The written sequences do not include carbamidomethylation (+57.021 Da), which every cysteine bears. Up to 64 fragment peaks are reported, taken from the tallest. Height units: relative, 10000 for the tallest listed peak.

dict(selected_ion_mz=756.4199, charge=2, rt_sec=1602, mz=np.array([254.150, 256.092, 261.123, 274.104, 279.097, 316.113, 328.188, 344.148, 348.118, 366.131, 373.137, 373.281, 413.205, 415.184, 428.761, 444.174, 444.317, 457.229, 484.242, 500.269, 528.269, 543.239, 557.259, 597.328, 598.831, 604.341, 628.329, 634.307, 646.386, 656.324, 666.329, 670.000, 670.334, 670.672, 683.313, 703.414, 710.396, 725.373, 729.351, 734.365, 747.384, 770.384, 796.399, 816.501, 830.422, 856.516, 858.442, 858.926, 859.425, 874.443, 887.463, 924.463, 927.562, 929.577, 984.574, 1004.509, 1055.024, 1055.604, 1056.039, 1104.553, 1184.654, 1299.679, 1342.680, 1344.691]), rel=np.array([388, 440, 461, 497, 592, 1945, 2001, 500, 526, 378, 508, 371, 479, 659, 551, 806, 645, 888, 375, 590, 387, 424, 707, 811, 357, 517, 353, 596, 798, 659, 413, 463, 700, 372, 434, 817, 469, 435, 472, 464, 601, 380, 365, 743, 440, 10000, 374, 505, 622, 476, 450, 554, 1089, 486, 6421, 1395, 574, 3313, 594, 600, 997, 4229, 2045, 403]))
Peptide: LVDEAGAPLSDALLK
Match confidence: 99%
Alternatives: none found
Calculated mass: 1510.8243 Da | Matched intensity: 61% | Bonds covered: 7 of 14 | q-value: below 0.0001 | Protein match: Lipoprotein (MXAN_5297, Q1D1M5) | Position in protein: 22-36 | Protein's organism: Myxococcus xanthus | Stretches of unproven order: L1-V2, G6-A7, P8-D11, L13-K15
Peak annotations:
- SDA-H2O internal, 256.092
- SDA internal, 274.104
- DEA internal, 316.113
- b3, 328.188
- VDE internal, 344.148
- DEAG internal, 373.137
- y3, 373.281
- PLSD internal, 413.205
- VDEA internal, 415.184
- y8++, 428.761
- y4, 444.317
- b4, 457.229
- PLSDA internal, 484.242
- a5, 500.269
- b5, 528.269
- PLSDAL internal, 597.328
- a7, 628.329
- b7, 656.324
- y8, 856.516
- y10, 984.574
- y11, 1055.604
- y12, 1184.654
- y13, 1299.679

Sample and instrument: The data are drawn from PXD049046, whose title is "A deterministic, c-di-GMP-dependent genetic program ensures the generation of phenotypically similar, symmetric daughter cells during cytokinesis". Sample source (organism): Myxococcus xanthus. For digestion, trypsin was used. MS/MS on Orbitrap Exploris 480, fragmentation by HCD.